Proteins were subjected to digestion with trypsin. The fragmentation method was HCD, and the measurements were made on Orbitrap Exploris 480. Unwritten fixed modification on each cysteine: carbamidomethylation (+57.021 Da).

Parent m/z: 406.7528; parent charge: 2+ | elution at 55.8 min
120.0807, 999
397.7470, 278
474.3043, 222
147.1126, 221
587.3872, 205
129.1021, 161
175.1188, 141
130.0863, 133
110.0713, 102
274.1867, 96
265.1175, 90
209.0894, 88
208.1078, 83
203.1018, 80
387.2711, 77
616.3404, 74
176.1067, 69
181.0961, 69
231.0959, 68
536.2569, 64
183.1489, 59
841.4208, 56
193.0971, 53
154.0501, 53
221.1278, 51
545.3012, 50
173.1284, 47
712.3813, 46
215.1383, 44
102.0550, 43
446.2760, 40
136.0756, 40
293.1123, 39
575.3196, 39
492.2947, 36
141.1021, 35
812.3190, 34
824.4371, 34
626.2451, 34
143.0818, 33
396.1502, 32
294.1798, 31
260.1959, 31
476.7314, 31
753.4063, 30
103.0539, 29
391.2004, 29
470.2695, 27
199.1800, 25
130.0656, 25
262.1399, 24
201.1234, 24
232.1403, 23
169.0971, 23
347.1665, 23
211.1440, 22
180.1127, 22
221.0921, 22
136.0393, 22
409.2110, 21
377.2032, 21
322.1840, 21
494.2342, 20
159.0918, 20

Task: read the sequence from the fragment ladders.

The precursor at m/z 406.7528, charge 2+, has a neutral mass of 811.491 Da.

Starting from water plus a proton (19.018), the y series reads from the C-terminus:
y1 175.1188: +156.1010 = R
y2 274.1867: +99.0679 = V
y3 387.2711: +113.0844 = L/I
y4 474.3043: +87.0332 = S
y5 587.3872: +113.0829 = L/I
From the final y ion to the full peptide (MH+): 225.11 = a gap that fits P + Q (order open)

So far the sequence reads {225.11}LSLVR, with masses in place of the unread parts. Mass does not tell L from I, so L stands for either.

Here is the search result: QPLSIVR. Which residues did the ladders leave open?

Gap 225.11 -> QP (225.111)
The peptide's calculated mass is 811.492 Da.

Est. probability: 0.99
Fragment assignments:
397.7470 → precursor-H2O^2
474.3043 → y4
587.3872 → y5
175.1188 → y1
274.1867 → y2
209.0894 → b2-NH3
208.1078 → b2-H2O
387.2711 → y3
409.2110 → b4-NH3
Probable second peptide in the scan: FTEEHEWLK/3 at m/z 406.86, with y1 147.1126, y2 260.1959, y3 446.2760, y4 575.3196, y5 712.3813, y6 841.4208